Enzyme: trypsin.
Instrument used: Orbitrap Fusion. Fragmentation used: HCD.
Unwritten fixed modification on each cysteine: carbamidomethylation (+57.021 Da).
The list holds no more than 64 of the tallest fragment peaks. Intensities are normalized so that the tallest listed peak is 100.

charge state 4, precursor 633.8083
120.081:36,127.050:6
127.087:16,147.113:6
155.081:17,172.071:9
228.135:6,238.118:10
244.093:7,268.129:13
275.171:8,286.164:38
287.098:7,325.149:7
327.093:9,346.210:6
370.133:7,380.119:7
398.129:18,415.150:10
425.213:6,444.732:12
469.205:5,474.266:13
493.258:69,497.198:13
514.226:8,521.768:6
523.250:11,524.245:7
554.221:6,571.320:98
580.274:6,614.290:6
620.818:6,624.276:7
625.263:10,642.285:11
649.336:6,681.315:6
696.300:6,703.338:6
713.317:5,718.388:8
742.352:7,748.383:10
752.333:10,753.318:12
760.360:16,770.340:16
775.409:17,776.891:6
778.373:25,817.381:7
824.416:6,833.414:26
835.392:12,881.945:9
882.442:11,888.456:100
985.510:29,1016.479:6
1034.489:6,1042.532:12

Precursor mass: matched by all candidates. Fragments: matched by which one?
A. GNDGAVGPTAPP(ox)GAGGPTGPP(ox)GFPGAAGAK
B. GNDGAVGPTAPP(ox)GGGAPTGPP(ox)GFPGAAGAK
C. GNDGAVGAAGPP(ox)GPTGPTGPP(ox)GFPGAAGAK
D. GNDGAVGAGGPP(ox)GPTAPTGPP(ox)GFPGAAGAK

C
Count of matched b and y ions: 21 for A, 20 for B, 26 for C and 20 for D.

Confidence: highly likely
Fragment matches:
- 120.081: immonium F
- 127.087: GP-CO internal
- 147.113: y1
- 155.081: GP internal
- 172.071: b2
- 228.135: GAV internal
- 244.093: DGA internal
- 268.129: GPP(ox) internal
- 275.171: y3
- 286.164: y7 2+
- 287.098: b3
- 325.149: GPP(ox)G internal
- 327.093: b4-NH3
- 346.210: y4
- 398.129: b5-NH3
- 425.213: PGAAGA internal
- 444.732: y10 2+
- 474.266: y6
- 493.258: y11 2+
- 497.198: b6-NH3
- 514.226: b6
- 521.768: y12 2+
- 523.250: PP(ox)GPTG internal
- 554.221: b7-NH3
- 571.320: y7
- 614.290: a8
- 620.818: y14 2+
- 624.276: b8-H2O
- 625.263: b8-NH3
- 642.285: b8
- 649.336: y15 2+
- 696.300: b9-NH3
- 713.317: b9
- 718.388: y8
- 742.352: a10
- 748.383: y17 2+
- 752.333: b10-H2O
- 753.318: b10-NH3
- 770.340: b10
- 775.409: y9
- 776.891: y18 2+
- 824.416: y19-H2O 2+
- 833.414: y19 2+
- 881.945: y20 2+
- 882.442: y20 2+ isotope
- 888.456: y10
- 985.510: y11
- 1042.532: y12